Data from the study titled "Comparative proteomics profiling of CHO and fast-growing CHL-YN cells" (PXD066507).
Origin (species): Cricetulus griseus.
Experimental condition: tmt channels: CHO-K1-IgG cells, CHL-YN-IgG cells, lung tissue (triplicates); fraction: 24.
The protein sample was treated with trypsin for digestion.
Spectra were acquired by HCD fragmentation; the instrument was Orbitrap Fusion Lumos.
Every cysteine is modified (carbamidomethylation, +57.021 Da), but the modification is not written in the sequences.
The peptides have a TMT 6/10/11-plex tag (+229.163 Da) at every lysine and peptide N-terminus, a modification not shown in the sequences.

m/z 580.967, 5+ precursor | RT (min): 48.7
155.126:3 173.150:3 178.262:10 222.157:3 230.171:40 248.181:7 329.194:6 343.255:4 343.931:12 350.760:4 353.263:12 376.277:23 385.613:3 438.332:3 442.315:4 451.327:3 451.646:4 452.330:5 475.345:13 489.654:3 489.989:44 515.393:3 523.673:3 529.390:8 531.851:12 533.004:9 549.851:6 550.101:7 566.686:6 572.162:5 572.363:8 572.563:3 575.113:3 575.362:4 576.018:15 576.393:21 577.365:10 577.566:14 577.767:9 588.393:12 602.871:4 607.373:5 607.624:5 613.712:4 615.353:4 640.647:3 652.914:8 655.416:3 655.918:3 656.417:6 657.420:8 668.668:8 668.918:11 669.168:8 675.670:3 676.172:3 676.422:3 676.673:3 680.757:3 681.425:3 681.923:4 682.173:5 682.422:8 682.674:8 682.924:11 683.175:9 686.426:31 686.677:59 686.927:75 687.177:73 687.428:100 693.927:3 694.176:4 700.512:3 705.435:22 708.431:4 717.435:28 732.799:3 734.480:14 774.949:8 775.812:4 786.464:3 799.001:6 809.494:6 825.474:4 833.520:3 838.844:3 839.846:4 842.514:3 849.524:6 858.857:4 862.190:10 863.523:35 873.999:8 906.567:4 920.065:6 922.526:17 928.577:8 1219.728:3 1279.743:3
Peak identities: 376.277 y1 +K | 475.345 y2 +V | 576.393 y3 +T | 705.435 y4 +E | 531.851 y5^2 +K | 588.393 y6^2 +L | 652.914 y7^2 +E | 717.435 y8^2 +E | 774.949 y9^2 +D | 825.474 y10^2 +T | 873.999 y11^2 +P | 922.526 y12^2 +P | 615.353 y12^3 | 343.255 b1 +L | 700.512 b2 +K | 350.760 b2^2 | 529.390 b3^2 +K | 353.263 b3^3 | 385.613 b4^3 +P | 451.646 b6^3 +PT | 734.480 b7^2 +D | 489.989 b7^3 | 799.001 b8^2 +E | 533.004 b8^3 | 863.523 b9^2 +E | 576.018 b9^3 | 920.065 b10^2 +L | 613.712 b10^3 | 732.799 b11^3 +K | 775.812 b12^3 +E | 809.494 b13^3 +T | 842.514 b14^3 +V | 687.428 y4-18 | 708.431 y8-18^2 | 577.365 prec-18^5 | 577.566 prec-17^5 | 230.171 intact tag | 577.767 prec-17^5 M+1
Match: LKKPPTDEELKETVK
Estimated confidence: near certain, 99%
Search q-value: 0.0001
Neutral mass: 2899.799 Da
Order taken from the database: none